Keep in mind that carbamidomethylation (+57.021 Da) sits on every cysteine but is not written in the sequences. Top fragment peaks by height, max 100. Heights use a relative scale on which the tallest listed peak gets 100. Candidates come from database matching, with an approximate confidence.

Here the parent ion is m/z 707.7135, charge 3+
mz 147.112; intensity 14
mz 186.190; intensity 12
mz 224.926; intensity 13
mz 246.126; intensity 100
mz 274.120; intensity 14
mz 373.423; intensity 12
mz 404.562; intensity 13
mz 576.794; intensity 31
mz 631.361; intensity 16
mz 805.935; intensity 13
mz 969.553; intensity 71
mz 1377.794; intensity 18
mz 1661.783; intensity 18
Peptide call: CINLKKEHEPQIWNAIK
Confidence in the match: 90%
Other candidates: n/a
Precursor mass error: -0.7 ppm; Intensity explained: 71%; Taxon: Nitrososphaera viennensis; Precursor neutral mass: 2120.119 Da
Ion assignments: y1 147.112; a2 246.126; b2 274.120; b9^2 576.794; y5 631.361; y8 969.553

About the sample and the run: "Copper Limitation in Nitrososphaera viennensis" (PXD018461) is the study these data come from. Species: Nitrososphaera viennensis EN76. Experimental condition: strain: EN76; material: cells; treatment: copper limitation (TETA chelator); time: 13 days; extract: TRIzol protein extract. Peptides were produced with trypsin as the protease. The instrument used was Q Exactive Plus. Fragment m/z values are singly charged equivalents where a charge could be assigned, and as recorded otherwise.